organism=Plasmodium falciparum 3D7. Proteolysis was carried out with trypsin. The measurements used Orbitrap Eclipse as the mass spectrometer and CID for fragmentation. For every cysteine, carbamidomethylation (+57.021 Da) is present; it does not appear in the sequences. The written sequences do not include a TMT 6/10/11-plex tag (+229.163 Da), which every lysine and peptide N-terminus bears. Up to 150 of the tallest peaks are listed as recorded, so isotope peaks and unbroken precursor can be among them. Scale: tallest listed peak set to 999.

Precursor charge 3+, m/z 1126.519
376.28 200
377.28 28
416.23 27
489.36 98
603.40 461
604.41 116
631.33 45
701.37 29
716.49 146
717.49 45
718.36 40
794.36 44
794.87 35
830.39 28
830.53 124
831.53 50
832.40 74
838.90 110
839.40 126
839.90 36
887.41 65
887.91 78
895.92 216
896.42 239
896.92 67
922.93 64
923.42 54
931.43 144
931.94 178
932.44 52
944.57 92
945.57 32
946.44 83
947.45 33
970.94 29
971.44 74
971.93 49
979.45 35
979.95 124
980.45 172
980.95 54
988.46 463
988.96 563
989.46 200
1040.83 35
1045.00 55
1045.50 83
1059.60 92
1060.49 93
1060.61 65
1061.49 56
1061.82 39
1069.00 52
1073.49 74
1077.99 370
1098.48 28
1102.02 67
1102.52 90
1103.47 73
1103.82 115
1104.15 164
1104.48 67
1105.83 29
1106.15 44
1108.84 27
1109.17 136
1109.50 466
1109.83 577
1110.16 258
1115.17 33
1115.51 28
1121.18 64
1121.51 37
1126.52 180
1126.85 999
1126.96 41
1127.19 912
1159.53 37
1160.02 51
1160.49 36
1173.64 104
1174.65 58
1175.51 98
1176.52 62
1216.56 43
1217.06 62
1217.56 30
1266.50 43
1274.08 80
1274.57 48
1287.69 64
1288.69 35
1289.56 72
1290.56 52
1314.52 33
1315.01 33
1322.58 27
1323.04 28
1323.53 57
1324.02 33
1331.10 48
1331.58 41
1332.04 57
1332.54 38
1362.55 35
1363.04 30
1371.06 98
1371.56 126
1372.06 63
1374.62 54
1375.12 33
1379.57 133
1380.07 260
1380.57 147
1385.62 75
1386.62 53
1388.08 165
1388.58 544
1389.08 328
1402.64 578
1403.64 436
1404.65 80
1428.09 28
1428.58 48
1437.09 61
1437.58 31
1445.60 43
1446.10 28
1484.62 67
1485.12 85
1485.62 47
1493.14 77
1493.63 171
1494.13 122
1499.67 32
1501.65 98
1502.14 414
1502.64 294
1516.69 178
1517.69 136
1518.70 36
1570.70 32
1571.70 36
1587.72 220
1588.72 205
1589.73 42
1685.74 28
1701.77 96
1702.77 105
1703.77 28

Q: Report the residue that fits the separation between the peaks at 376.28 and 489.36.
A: The distance between the peaks is 113.08, which fits the residue mass of leucine or isoleucine (L/I), 113.08.

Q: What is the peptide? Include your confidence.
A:
  ADNTSNNNDNINANCDNNNDNNINLK (very strong, 99%)

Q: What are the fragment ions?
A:
y1 376.28
y1 M+1 377.28
b2 416.23
y2 489.36
y3 603.40
y3 M+1 604.41
b4 631.33
y10++ 701.37
y4 716.49
y4 M+1 717.49
b5 718.36
y12-NH3++ 830.39
y5 830.53
y5 M+1 831.53
b6 832.40
y12++ 838.90
y12++ M+1 839.40
y12++ M+2 839.90
y13-NH3++ 887.41
y13-NH3++ M+1 887.91
y13++ 895.92
y13++ M+1 896.42
y13++ M+2 896.92
y14-NH3++ 922.93
y14-NH3++ M+1 923.42
y14++ 931.43
y14++ M+1 931.94
y14++ M+2 932.44
y6 944.57
y6 M+1 945.57
b7 946.44
b7 M+1 947.45
y15-H2O++ 979.45
y15-NH3++ 979.95
y15-NH3++ M+1 980.45
y15-NH3++ M+2 980.95
y15++ 988.46
y15++ M+1 988.96
y15++ M+2 989.46
y16++ 1045.00
y16++ M+1 1045.50
y7 1059.60
b8 1060.49
y7 M+1 1060.61
b8 M+1 1061.49
y17++ 1102.02
y17++ M+1 1102.52
parent+++ 1126.52
y18++ 1159.53
y8 1173.64
y8 M+1 1174.65
b9 1175.51
b9 M+1 1176.52
y19++ 1216.56
y19++ M+1 1217.06
y19++ M+2 1217.56
y9 1287.69
y9 M+1 1288.69
b10 1289.56
b10 M+1 1290.56
b11-NH3 1385.62
b11-NH3 M+1 1386.62
b11 1402.64
b11 M+1 1403.64
b11 M+2 1404.65
b12 1516.69
b12 M+1 1517.69
b12 M+2 1518.70
b13-NH3 1570.70
b13-NH3 M+1 1571.70
b13 1587.72
b13 M+1 1588.72
b13 M+2 1589.73
b14 1701.77
b14 M+1 1702.77
b14 M+2 1703.77

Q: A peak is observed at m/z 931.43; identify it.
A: m/z 931.43, ion y14++, the last 14 residues (ANCDNNNDNNINLK), charge 2+.

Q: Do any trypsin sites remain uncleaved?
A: None.